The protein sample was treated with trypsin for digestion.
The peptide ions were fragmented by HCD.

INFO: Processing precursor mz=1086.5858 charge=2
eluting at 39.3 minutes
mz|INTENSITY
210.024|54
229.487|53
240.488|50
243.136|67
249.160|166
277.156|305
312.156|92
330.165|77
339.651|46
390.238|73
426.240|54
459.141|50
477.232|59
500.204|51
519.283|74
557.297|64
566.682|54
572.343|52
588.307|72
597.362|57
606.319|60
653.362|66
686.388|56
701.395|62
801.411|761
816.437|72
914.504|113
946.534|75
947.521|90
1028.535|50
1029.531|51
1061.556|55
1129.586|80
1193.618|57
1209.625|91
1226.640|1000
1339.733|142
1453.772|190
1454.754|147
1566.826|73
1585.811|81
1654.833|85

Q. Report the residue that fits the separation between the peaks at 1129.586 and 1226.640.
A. The two peaks differ by 97.054; this matches proline (P), residue mass 97.053.

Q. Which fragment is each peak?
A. 477.232 is y4, 801.411 is y7 +PLN, 914.504 is y8 +L, 1028.535 is y9 +N, 1129.586 is y10 +T, 1226.640 is y11 +P, 1339.733 is y12 +L, 1453.772 is y13 +N, 1566.826 is y14 +I, 277.156 is b2 +YL, 390.238 is b3 +I, 519.283 is b4 +E, 606.319 is b5 +S, 946.534 is b8 +INL, 1209.625 is y11-NH3, 588.307 is b5-H2O, 701.395 is b6-H2O, 249.160 is a2, 243.136 is int IE, 312.156 is int IES-H2O, 330.165 is int IES, 1029.531 is y9 13C

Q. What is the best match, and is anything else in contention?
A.
1) YLIESINLPTNLPLNDSQK, 99%

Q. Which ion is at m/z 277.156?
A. You are looking at b2 at m/z 277.156, which corresponds to the first 2 residues (YL), charge 1+.

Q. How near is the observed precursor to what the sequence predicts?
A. Expected m/z 1086.5810; deviation +4.4 ppm.